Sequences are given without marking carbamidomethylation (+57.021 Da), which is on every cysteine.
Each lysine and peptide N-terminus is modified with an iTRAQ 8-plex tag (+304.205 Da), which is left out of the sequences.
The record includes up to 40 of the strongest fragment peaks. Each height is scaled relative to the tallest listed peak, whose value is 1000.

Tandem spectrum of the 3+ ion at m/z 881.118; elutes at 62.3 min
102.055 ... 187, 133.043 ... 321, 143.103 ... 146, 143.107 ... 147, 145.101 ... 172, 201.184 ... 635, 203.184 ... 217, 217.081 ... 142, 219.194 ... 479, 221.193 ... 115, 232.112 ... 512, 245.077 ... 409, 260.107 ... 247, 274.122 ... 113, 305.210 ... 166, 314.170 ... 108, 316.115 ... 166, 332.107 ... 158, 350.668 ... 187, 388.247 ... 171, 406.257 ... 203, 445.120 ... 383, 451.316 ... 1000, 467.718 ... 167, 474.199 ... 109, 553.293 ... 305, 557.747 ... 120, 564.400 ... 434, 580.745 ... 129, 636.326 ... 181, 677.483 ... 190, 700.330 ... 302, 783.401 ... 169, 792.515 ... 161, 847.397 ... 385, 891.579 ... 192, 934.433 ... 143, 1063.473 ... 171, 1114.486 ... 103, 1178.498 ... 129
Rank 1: TM(+15.99)M(+15.99)FSEDEALCVVDLLK
Certainty: high, 99%
Lower-ranked matches: none
PTMs: oxidation on M2 and oxidation on M3 | Monoisotopic mass: 2640.3310 Da | Matched intensity: 56% | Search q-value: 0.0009 | Observed mass: 2640.332 Da | Residues the ladder does not order: E8-V12
What each peak is: y1 451.32 | y2 564.40 | b4 847.40 | imm. C(cam) 133.04 | b2 553.29 | b3 700.33 | b1 406.26 | y5 891.58 | y3 677.48 | imm. E 102.06 | b3-CH4SO 636.33 | y4-NH3^2+ 388.25 | b6 1063.47 | b4-CH4SO 783.40 | int(DEA) 316.12 | intact tag 305.21 | y4 792.52 | int(SED) 332.11 | b5 934.43 | b7 1178.50 | int(EALC) 474.20 | int(EAL) 314.17 | b7-CH4SO 1114.49

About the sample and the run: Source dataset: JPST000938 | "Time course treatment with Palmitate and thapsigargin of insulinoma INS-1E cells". The sample under study is from Rattus rattus. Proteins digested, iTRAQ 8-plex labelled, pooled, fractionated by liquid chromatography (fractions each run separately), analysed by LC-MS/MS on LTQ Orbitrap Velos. Sample details: material: INS-1E insulinoma cells; strain: INS-1E. Digestion enzyme: trypsin. The mass spectrometer used was LTQ Orbitrap Velos, with HCD as the fragmentation method.